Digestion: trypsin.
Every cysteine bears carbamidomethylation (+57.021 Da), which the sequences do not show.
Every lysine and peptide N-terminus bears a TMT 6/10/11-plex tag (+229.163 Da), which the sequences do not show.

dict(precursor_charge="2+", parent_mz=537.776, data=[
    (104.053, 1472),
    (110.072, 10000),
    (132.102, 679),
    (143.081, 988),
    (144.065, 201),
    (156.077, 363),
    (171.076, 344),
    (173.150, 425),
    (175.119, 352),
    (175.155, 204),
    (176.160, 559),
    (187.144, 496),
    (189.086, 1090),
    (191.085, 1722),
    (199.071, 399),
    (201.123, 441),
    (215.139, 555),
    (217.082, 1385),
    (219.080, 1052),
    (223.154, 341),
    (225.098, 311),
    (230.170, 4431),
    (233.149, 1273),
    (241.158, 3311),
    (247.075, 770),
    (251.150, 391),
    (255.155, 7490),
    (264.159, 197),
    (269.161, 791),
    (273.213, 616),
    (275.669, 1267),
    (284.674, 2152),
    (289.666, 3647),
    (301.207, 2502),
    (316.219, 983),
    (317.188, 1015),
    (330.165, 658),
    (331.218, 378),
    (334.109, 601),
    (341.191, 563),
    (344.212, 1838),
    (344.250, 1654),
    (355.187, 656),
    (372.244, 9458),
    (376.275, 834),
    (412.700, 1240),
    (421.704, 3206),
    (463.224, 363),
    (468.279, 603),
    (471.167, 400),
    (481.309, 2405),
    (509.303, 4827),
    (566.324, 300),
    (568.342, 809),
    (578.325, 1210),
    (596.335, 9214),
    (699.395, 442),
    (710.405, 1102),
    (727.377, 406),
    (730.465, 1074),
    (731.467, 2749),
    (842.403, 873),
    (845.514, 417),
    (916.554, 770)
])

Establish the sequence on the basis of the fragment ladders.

The precursor at m/z 537.776, charge 2+, has a neutral mass of 1073.537 Da.

b series (read from the N-terminus; start 1.007, a proton):
b1 301.207: +300.200 = A with the terminal +229.16
b2 372.244: +71.037 = A
b3 509.303: +137.059 = H
b4 596.335: +87.032 = S
b5 727.377: +131.042 = M
b6 842.403: +115.026 = D
Remainder from the last b ion to MH+ minus water: 214.13 = possibly L/I + T

Result: AAHSMD(214.13 Da), incomplete where a mass is shown.

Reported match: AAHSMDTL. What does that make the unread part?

214.13 Da is TL, whose residues add up to 214.132.
Peptide mass: 1073.538 Da (calculated).

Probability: 0.99
Fragment matches: 104.05 [Imm-M]; 110.07 [Imm-H]; 132.10 [y1]; 189.09 [int(DT-CO)]; 191.09 [int(SM-CO)]; 199.07 [int(DT-H2O)]; 215.14 [y2-H2O]; 217.08 [int(DT)]; 219.08 [int(SM)]; 225.10 [int(HS)]; 230.17 [tag ion]; 233.15 [y2]; 247.08 [int(MD)]; 273.21 [a1]; 289.67 [b4-H2O^2+]; 301.21 [b1]; 330.17 [y3-H2O]; 334.11 [int(SMD)]; 344.25 [a2]; 355.19 [b5-H2O^2+]; 372.24 [b2]; 412.70 [b6-H2O^2+]; 421.70 [b6^2+]; 463.22 [b7-H2O^2+]; 471.17 [int(HSMD)]; 481.31 [a3]; 509.30 [b3]; 568.34 [a4]; 578.33 [b4-H2O]; 596.34 [b4]; 727.38 [b5]; 842.40 [b6]